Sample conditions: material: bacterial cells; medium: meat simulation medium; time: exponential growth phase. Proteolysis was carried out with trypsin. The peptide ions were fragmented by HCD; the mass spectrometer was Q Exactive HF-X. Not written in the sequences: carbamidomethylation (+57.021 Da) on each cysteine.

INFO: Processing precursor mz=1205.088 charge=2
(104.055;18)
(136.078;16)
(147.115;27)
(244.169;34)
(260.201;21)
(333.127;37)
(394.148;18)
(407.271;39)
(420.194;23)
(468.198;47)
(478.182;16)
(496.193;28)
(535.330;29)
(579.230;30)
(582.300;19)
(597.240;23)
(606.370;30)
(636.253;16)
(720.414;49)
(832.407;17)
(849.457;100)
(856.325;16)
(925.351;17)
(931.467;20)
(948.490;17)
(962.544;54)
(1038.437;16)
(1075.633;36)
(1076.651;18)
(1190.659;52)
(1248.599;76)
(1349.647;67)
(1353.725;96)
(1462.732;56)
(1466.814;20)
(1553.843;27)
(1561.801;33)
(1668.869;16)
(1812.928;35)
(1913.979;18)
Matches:
- SGMGYTGSDSIYDLIENAQFIK, 0.99
PTMs: none
Elemental formula: C106H161N25O37S
Calculated monoisotopic mass: 2408.1206 Da
Intensity explained: 71%
Backbone bonds with an ion: 17 of 21
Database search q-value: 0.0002
Protein: Inosine-5'-monophosphate dehydrogenase (guaB, A0A1D2KFH5)
Residues: 443-464
Organism: Brochothrix thermosphacta
Precursor neutral mass: 2408.161 Da
Residues the ladder does not order: S1-G4, G7-S8
Peak labels:
(104.055;18) <M immonium>
(136.078;16) <Y immonium>
(147.115;27) <y1>
(244.169;34) <unknown>
(260.201;21) <y2>
(333.127;37) <b4>
(394.148;18) <unknown>
(407.271;39) <y3>
(420.194;23) <unknown>
(468.198;47) <a5>
(478.182;16) <b5-18>
(496.193;28) <b5>
(535.330;29) <y4>
(579.230;30) <b6-18>
(582.300;19) <unknown>
(597.240;23) <b6>
(606.370;30) <y5>
(636.253;16) <b7-18>
(720.414;49) <y6>
(832.407;17) <unknown>
(849.457;100) <y7>
(856.325;16) <b9>
(925.351;17) <b10-18>
(931.467;20) <unknown>
(948.490;17) <y17-18^2>
(962.544;54) <y8>
(1038.437;16) <b11-18>
(1075.633;36) <y9>
(1076.651;18) <unknown>
(1190.659;52) <y10>
(1248.599;76) <unknown>
(1349.647;67) <unknown>
(1353.725;96) <y11>
(1462.732;56) <unknown>
(1466.814;20) <y12>
(1553.843;27) <y13>
(1561.801;33) <unknown>
(1668.869;16) <y14>
(1812.928;35) <y16>
(1913.979;18) <y17>
Likely also present: LGVNNTSYVITPEEFMEELPK [z=2] - y2 244.169 | y10 1248.599 | y11 1349.647 | y12 1462.732 | y13 1561.801